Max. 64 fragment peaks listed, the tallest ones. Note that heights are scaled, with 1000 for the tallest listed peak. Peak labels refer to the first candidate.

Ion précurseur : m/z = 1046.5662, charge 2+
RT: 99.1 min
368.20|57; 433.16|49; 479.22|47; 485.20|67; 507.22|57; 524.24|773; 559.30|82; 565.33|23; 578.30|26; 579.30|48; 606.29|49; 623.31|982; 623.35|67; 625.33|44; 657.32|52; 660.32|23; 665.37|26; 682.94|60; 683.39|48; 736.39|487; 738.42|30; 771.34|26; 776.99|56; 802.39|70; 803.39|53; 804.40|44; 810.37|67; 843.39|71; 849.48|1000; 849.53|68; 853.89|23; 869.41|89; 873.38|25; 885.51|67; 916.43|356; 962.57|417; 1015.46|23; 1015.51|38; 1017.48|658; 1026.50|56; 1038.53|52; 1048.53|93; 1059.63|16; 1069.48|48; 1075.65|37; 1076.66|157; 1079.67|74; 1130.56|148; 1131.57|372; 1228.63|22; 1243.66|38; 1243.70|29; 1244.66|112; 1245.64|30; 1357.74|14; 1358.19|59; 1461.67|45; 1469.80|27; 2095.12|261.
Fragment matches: b5-NH3 (507.22), b5 (524.24), b6-NH3 (606.29), b6 (623.31), b7 (736.39), y7 (802.39), b8 (849.48), y9 (916.43), b9 (962.57), y10 (1017.48), b10 (1075.65), y11 (1130.56), y12 (1243.66), y14 (1469.80)
Call: (pyro)-QGVQQVLLLITGGPSQDEVK
Reliability: high, 90%
Mods: cyclisation to pyroglutamate on the N-terminus
Formula: C92H154N24O31
Error: -1.6 ppm
Share of listed intensity explained: 64%
Cleavages seen: 8 of 19
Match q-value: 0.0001
Neutral mass: 2091.118 Da

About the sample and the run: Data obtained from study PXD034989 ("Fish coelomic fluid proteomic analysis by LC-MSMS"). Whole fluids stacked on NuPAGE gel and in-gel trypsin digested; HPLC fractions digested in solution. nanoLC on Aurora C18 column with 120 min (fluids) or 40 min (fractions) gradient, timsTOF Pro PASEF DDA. The sample was digested using trypsin. Instrument = timsTOF Pro.